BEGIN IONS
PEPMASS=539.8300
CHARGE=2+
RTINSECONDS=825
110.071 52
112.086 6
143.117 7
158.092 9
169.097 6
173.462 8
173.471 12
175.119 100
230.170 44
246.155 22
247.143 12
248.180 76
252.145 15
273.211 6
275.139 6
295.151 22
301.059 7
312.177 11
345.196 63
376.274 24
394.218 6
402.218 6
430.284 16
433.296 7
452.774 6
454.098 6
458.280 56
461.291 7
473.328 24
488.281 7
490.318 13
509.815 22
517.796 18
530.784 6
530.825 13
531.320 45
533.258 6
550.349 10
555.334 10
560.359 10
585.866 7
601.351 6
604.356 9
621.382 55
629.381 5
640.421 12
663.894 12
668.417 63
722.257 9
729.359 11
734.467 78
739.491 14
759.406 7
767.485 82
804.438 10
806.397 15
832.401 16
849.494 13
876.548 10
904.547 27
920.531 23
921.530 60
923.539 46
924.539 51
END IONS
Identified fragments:
175.119  y1 +R
312.177  y2 +H
621.382  y5 +PIV
734.467  y6 +I
345.196  b1 +[TMT6plex]-D
458.280  b2 +I
555.334  b3 +P
668.417  b4 +I
767.485  b5 +V
904.547  b6 +H
452.774  b6^2
158.092  y1-17
295.151  y2-17
394.218  y3-17
604.356  y5-17
430.284  a2
640.421  a4
739.491  a5
876.548  a6
530.825  p-18^2
531.320  p-17^2
110.071  immonium H
112.086  immonium R-17
230.170  tag ion
Candidates, best first:
* [TMT6plex]-DIPIVHR (confidence 0.99)
Calculated monoisotopic mass: 1077.6498 Da; Explained intensity: 56%; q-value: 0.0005; Protein match: Signal peptidase complex catalytic subunit SEC11 (CTHT_0035830, G0S718); Location: 85-91; Measured neutral mass: 1077.645 Da

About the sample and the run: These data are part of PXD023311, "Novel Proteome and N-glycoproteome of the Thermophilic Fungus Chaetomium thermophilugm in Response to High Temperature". The material is from Thermochaetoides thermophila. Experimental condition: strain: CGMCC 3.17990; material: mycelium; medium: CCM medium; time: 3 days growth; temperature: 30, 50 and 55 °C mixed in one TMT set; fraction: 7. Proteins were subjected to digestion with trypsin. The fragmentation method was HCD, and the measurements were made on Q Exactive Plus.